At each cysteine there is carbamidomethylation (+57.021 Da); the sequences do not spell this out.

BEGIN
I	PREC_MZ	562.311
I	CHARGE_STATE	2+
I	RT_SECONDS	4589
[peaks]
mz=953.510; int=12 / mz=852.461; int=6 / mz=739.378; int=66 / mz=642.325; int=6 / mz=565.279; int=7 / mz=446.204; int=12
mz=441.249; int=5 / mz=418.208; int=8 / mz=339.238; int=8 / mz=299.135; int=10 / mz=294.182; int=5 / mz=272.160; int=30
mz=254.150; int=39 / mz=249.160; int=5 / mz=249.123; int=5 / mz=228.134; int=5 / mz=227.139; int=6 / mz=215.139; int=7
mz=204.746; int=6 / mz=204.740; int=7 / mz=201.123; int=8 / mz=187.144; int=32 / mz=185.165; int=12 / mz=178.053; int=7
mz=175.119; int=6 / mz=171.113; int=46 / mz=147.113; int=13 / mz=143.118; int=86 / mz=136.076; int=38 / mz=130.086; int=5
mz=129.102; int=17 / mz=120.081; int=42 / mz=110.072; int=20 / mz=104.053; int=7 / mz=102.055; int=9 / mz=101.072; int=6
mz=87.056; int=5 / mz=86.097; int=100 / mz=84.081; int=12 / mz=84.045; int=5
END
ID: AVTLPSNFFK
Estimated confidence: 99%
Molecular formula: C54H82N12O14
Matched intensity: 77%
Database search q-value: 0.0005
Termini: one end was not made by the enzyme
Residues whose order the peaks leave open: A1-V2, S6-N7
Explained peaks: 84.081 immonium K-17; 86.097 immonium L/I; 87.056 immonium N; 120.081 immonium F; 129.102 y1-18; 130.086 y1-17; 143.118 a2; 147.113 y1; 171.113 b2; 187.144 int TL-28; 201.123 int VT; 215.139 int TL; 254.150 b3-18; 272.160 b3; 294.182 y2; 299.135 int PSN; 441.249 y3; 446.204 int PSNF; 642.325 y5; 739.378 y6; 852.461 y7; 953.510 y8

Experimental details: enzyme=trypsin. What were the spectra measured on? Q Exactive.